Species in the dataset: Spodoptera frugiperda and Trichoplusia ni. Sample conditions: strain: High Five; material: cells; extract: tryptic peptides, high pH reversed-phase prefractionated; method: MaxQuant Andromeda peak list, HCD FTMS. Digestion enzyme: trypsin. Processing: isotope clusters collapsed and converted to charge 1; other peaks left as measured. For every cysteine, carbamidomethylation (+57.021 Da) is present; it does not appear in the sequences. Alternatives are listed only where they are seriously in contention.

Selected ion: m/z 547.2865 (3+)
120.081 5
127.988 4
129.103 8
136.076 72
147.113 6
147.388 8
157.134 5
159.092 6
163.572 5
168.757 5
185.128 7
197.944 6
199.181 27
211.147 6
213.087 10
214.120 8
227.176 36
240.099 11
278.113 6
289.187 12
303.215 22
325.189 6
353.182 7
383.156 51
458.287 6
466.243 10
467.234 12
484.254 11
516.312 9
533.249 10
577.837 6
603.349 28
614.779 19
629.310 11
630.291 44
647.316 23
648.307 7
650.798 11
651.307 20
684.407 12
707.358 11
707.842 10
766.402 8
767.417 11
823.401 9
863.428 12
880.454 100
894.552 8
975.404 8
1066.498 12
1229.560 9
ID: QAGLNYINYSNIAAK (99%)
PTMs: none
Calculated mass: 1638.8366 Da
Explained intensity: 50%
Backbone bonds with an ion: 8 of 14
Measured neutral mass: 1638.838 Da
Order not fixed by the main ion series: Q1-N5, N11-I12
Peaks accounted for:
y8	880.454
imm Y	136.076
b6-NH3	630.291
y6	603.349
b6	647.316
y8-NH3	863.428
y3	289.187
b6-H2O	629.310
b3-NH3	240.099
b5	484.254
b5-H2O	466.243
y5	516.312
y7	766.402
y1-H2O	129.103
IA internal	185.128
b4-NH3	353.182
NY internal	278.113
y1	147.113
IA-CO internal	157.134